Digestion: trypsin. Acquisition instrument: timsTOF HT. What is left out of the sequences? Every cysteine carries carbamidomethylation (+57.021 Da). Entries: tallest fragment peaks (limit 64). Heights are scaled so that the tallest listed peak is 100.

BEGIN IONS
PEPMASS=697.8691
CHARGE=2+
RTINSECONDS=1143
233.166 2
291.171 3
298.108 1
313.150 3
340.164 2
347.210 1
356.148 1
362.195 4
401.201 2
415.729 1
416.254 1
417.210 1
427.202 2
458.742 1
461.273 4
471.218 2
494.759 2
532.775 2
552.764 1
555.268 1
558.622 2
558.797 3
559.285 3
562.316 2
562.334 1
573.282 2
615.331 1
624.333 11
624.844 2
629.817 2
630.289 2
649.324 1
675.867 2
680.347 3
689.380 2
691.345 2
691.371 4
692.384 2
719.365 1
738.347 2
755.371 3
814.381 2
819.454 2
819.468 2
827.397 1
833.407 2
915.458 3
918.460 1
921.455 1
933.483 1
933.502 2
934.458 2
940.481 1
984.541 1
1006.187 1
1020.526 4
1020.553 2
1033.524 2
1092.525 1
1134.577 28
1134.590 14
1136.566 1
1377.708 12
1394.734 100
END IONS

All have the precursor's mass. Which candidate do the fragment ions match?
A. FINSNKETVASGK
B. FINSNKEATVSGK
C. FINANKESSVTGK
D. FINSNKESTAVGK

A, peptide FINSNKETVASGK. Matched ions (b and y): 13 for A, 10 for B, 3 for C and 10 for D.

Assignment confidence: 99%
Peak annotations: y3 (291.171), y5 (461.273), y6 (562.316), y7 (691.371), y8 (819.454), y9 (933.502), y10 (1020.526), y11 (1134.577), y12^2 (624.333), b7 (833.407), b7^2 (417.210), b8 (934.458), b9 (1033.524), y9-NH3^2 (458.742), y11-H2O^2 (558.797), y11-NH3^2 (559.285), y12-H2O^2 (615.331), a2 (233.166), a3 (347.210), internal ETVA (401.201)